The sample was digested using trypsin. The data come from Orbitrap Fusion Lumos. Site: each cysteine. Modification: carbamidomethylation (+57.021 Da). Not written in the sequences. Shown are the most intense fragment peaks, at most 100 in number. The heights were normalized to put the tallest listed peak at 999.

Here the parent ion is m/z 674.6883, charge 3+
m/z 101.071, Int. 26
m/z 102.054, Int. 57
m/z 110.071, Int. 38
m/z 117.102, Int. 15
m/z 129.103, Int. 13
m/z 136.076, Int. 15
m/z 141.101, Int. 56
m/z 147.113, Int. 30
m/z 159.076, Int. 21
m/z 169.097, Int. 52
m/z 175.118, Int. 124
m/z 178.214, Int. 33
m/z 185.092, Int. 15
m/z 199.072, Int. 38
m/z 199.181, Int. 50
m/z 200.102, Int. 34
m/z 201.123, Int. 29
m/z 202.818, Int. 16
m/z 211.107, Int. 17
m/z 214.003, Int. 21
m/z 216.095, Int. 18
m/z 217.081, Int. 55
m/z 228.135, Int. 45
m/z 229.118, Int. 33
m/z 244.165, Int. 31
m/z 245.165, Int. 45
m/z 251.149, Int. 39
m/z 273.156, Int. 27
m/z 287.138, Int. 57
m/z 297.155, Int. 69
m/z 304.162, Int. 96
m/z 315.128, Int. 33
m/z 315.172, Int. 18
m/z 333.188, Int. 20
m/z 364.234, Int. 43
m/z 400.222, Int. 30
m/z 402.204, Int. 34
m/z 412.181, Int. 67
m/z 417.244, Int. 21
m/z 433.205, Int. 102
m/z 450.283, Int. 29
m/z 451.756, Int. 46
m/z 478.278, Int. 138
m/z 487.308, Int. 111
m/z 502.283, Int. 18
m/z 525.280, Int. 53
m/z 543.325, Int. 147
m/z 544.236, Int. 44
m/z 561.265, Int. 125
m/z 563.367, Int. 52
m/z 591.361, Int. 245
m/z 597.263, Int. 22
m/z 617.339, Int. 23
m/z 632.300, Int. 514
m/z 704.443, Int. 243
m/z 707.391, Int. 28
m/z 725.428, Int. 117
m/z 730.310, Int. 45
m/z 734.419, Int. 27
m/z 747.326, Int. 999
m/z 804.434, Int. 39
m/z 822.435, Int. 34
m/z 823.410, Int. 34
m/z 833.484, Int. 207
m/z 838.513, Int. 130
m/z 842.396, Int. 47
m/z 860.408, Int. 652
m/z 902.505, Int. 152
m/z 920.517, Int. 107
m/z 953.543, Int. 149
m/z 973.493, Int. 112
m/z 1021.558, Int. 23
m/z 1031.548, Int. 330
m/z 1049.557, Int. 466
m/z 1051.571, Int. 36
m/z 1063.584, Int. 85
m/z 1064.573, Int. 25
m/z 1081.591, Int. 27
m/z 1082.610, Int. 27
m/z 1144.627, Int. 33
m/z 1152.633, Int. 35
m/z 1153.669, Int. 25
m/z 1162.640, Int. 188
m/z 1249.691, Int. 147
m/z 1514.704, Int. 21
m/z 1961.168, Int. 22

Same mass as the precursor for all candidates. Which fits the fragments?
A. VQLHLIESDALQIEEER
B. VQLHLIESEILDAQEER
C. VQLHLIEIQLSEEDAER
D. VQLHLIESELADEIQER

Best fit: B
The b and y ions that match come to 11 for A, 18 for B, 8 for C and 16 for D.

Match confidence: 0.99
Assignments:
101.071 → Imm-Q
102.054 → Imm-E
110.071 → Imm-H
175.118 → y1
199.072 → internal ES-H2O
200.102 → internal AQ
201.123 → internal LD-CO
211.107 → b2-NH3
217.081 → internal ES
228.135 → b2
229.118 → internal LD
251.149 → internal LH
287.138 → y2-NH3
304.162 → y2
315.128 → internal DAQ
364.234 → internal LHL
417.244 → b7 2+
433.205 → y3
450.283 → a4
451.756 → b8-H2O 2+
478.278 → b4
525.280 → b9 2+
544.236 → y4-NH3
561.265 → y4
563.367 → a5
591.361 → b5
632.300 → y5
704.443 → b6
730.310 → y6-NH3
747.326 → y6
833.484 → b7
842.396 → y7-H2O
860.408 → y7
902.505 → b8-H2O
920.517 → b8
973.493 → y8
1021.558 → a9
1031.548 → b9-H2O
1049.557 → b9
1144.627 → b10-H2O
1162.640 → b10